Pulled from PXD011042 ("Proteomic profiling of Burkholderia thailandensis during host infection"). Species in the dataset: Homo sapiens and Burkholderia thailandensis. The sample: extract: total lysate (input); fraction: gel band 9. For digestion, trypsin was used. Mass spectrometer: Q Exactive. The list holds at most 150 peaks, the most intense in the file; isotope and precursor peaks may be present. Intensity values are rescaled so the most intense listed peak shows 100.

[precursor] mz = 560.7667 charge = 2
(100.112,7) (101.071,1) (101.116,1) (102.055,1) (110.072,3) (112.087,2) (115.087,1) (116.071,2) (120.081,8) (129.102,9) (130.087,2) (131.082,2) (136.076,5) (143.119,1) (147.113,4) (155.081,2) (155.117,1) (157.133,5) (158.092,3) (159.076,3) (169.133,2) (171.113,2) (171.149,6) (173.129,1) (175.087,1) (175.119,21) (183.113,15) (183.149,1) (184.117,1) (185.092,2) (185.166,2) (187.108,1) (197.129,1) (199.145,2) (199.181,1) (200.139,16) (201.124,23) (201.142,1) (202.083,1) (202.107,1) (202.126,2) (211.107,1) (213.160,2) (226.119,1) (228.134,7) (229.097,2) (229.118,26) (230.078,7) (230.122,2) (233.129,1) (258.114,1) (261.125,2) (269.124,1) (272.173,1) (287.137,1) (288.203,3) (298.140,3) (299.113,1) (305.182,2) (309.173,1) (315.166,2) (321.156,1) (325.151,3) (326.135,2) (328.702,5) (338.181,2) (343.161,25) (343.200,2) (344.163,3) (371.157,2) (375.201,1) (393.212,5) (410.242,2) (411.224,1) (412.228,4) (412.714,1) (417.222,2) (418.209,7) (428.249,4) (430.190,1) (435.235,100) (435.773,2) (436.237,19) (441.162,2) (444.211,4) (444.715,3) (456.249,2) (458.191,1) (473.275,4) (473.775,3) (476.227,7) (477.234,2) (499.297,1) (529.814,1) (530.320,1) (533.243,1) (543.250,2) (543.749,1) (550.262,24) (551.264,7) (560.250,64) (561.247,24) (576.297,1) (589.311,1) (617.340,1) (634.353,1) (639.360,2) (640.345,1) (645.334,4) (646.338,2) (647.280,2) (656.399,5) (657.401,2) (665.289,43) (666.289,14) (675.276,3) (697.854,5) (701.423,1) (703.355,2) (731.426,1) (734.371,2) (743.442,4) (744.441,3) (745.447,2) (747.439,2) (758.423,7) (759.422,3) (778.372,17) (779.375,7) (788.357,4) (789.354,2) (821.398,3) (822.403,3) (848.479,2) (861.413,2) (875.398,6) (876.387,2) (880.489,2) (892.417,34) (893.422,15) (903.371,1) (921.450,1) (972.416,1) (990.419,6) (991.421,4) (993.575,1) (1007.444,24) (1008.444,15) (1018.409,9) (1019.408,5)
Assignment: LDNLDDPYR
How sure: 0.99
Runners-up: n/a
PTMs: none
Theoretical neutral mass: 1119.5197 Da
Matched intensity: 58%
Observed mass: 1119.519 Da
Residues whose order the peaks leave open: none
Peak identities: y1 (175.119), y2 (338.181), y3 (435.235), y4 (550.262), y5 (665.289), y6 (778.372), y7 (892.417), y8 (1007.444), b2 (229.118), b3 (343.161), b4 (456.249), y1-NH3 (158.092), y2-NH3 (321.156), y3-H2O (417.222), y3-NH3 (418.209), y5-H2O (647.280), y8-NH3 (990.419), b2-H2O (211.107), b3-H2O (325.151), b3-NH3 (326.135), a2 (201.124), a3 (315.166), a4 (428.249), internal-NL-CO (200.139), internal-DN-CO (202.083), internal-NL (228.134), internal-DN (230.078), internal-PY-CO (233.129), internal-PY (261.125), internal-DNLD (458.191), Imm-R-NH3 (112.087), Imm-Y (136.076), internal-NL-CO iso1 (201.142), b2 iso1 (230.122), b3 iso1 (344.163), y3 iso1 (436.237), y4 iso1 (551.264), y5 iso1 (666.289), y6 iso1 (779.375), y7 iso1 (893.422), y8-NH3 iso1 (991.421), y8 iso1 (1008.444)